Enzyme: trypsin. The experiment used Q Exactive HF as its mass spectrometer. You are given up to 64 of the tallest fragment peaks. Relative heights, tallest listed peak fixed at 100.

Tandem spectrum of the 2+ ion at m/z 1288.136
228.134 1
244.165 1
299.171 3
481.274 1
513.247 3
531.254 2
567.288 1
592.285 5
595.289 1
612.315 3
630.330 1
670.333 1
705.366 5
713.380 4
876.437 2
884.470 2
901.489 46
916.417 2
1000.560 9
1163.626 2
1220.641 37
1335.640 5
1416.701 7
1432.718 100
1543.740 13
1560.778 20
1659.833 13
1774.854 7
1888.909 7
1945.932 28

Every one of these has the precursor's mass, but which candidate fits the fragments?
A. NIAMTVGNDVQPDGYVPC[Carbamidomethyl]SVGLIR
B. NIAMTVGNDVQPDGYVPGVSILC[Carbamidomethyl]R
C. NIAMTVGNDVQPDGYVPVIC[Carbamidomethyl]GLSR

C (NIAMTVGNDVQPDGYVPVIC[Carbamidomethyl]GLSR).

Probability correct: 99%
Assigned peaks:
b2 228.134
b3 299.171
b5-H2O 513.247
b5 531.254
y5 592.285
b6-H2O 612.315
b6 630.330
y6 705.366
y8-NH3 884.470
y8 901.489
b9 916.417
y9 1000.560
y10 1163.626
y11 1220.641
y13 1432.718
y14-NH3 1543.740
y14 1560.778
y15 1659.833
y16 1774.854
y17 1888.909
y18 1945.932